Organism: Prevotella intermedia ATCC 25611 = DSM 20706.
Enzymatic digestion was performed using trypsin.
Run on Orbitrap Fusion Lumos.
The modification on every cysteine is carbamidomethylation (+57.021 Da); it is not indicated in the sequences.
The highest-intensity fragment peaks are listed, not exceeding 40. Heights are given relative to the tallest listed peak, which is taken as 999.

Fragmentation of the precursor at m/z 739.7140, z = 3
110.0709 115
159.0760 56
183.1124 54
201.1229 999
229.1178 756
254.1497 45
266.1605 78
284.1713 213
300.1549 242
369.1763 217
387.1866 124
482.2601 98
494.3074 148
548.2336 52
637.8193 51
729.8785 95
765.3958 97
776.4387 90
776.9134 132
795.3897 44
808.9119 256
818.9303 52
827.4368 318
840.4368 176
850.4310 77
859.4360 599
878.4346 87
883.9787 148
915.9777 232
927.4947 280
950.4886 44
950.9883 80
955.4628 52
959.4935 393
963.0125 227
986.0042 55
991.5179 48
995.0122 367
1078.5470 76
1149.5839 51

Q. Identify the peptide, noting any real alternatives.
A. DLASLTSAAIYRDGAAM(+15.99)PIHK, 99%

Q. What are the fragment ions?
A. {"284.1713": "y(2) +HK", "494.3074": "y(4) +PI", "840.4368": "y(8)", "955.4628": "y(9) +D", "637.8193": "y(11) 2+ +YR", "729.8785": "y(13) 2+ +AI", "765.3958": "y(14) 2+ +A", "808.9119": "y(15) 2+ +S", "859.4360": "y(16) 2+ +T", "915.9777": "y(17) 2+ +L", "959.4935": "y(18) 2+ +S", "995.0122": "y(19) 2+ +A", "229.1178": "b(2) +DL", "300.1549": "b(3) +A", "387.1866": "b(4) +S", "266.1605": "y(2)-H2O", "776.4387": "y(8)-CH4SO", "776.9134": "y(15)-CH4SO 2+", "827.4368": "y(16)-CH4SO 2+", "850.4310": "y(16)-H2O 2+", "883.9787": "y(17)-CH4SO 2+", "927.4947": "y(18)-CH4SO 2+", "950.4886": "y(18)-H2O 2+", "950.9883": "y(18)-NH3 2+", "963.0125": "y(19)-CH4SO 2+", "986.0042": "y(19)-H2O 2+", "369.1763": "b(4)-H2O", "482.2601": "b(5)-H2O", "201.1229": "a(2)", "159.0760": "AS internal", "110.0709": "H immonium"}

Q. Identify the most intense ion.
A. m/z 201.1229, ion a(2), the first 2 residues (DL), charge 1+, minus CO.